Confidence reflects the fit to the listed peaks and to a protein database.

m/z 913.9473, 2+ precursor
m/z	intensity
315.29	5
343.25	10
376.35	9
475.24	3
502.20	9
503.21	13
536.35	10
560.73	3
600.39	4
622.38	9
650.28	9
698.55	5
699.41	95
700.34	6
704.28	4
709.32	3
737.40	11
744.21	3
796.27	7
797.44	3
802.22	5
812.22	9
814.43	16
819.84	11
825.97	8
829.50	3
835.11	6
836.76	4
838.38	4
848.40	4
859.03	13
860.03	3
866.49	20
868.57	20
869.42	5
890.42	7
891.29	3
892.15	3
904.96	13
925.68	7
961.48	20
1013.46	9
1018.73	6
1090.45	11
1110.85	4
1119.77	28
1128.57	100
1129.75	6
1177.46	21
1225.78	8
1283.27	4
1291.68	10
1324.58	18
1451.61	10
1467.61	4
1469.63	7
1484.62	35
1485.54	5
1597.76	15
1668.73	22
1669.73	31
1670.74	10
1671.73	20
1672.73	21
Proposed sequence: (+229.16)-LC(+57.02)FSEFDYC(+57.02)K(+229.16)
How sure: secure
Mods: a TMT 6/10/11-plex tag on the N-terminus, carbamidomethylation on C2, carbamidomethylation on C9 and a TMT 6/10/11-plex tag on K10
Formula: C77[13C]8H125N15[15N]2O23S2
Calculated mass: 1825.8785 Da
Mass error: +0.9 ppm
Intensity explained: 60%
Bonds covered: 9 of 9
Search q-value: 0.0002
Protein match: Zinc finger MYM-type protein 1 (ZMYM1, Q5SVZ6)
Residues: 981-990
Marked peaks: 1128.57 b7, 699.41 y3, 1484.62 y9, 1177.46 y7, 866.49 b5, 961.48 y5, 1324.58 y8, 814.43 y4, 503.21 b2, 904.96 precursor-H2O 2+, 1090.45 y6, 737.40 b4, 343.25 b1, 1291.68 b8, 536.35 y2, 1451.61 b9, 1013.46 b6, 650.28 b3, 622.38 a3, 376.35 y1, 1129.75 b7 iso1, 700.34 y3 iso1, 315.29 a1, 1485.54 y9 iso1, 838.38 a5, 848.40 b5-H2O, 1467.61 y9-NH3, 475.24 a2, 709.32 a4

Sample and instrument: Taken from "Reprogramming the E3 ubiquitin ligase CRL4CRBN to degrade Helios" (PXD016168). Sample species: Homo sapiens. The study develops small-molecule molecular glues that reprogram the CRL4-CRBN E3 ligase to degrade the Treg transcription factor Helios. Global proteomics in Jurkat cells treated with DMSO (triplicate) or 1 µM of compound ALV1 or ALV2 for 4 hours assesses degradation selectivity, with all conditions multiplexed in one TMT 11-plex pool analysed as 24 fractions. Experimental condition: run type: fraction series; strain: Jurkat; material: cells; health: T-cell acute lymphoblastic leukemia cell line; time: 4 hours; tmt channels: vehicle (DMSO) x3, ALV1 1 µM, ALV2 1 µM; fraction: 7. The protease used was trypsin. The peptide ions were fragmented by CID; the mass spectrometer was Orbitrap Fusion Lumos. Fragments were measured at unit resolution, so match them within 0.5 m/z.